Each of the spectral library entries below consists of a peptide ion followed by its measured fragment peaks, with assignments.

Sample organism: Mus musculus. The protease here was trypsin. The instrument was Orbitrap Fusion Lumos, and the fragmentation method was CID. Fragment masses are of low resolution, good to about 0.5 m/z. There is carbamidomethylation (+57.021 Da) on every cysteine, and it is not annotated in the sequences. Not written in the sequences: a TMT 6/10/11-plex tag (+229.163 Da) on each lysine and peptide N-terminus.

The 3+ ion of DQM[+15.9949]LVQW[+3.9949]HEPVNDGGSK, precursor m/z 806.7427
463.3 3 y2
502.0 4 y8^2
577.4 19 y4
578.4 7 y4 13C
603.7 3
612.5 2
613.5 2
621.6 3
630.5 5
635.2 12 y10^2
635.9 7
644.5 14 b8^2
645.3 3
663.1 3
668.2 3
677.1 20
677.8 5
692.4 7 y5
695.0 10
700.0 10 b9-H2O^2
709.1 74 b9^2
710.0 10
730.2 3
733.5 4 b4
743.5 6
747.2 3
753.1 3
757.6 4
768.4 3
774.3 4
775.3 2
779.7 22
780.6 3
785.8 100
786.8 3
789.4 5 y6-NH3
794.9 5
832.4 8 b5
833.5 3 b5 13C
864.5 3
889.7 5
912.8 3
913.4 3
921.7 14 b13^2
922.5 4
960.5 5 b6
961.5 5
977.6 4
978.7 5
984.7 3
985.6 3
1002.6 64 y8
1003.5 37 y8 13C
1004.5 8
1086.6 2
1113.6 2 y9-H2O
1130.9 3
1131.6 8 y9
1132.6 7
1133.5 2
1150.5 5 b7
1151.5 5
1416.7 3 b9
1417.7 3 b9 13C
Posterior probability: 90%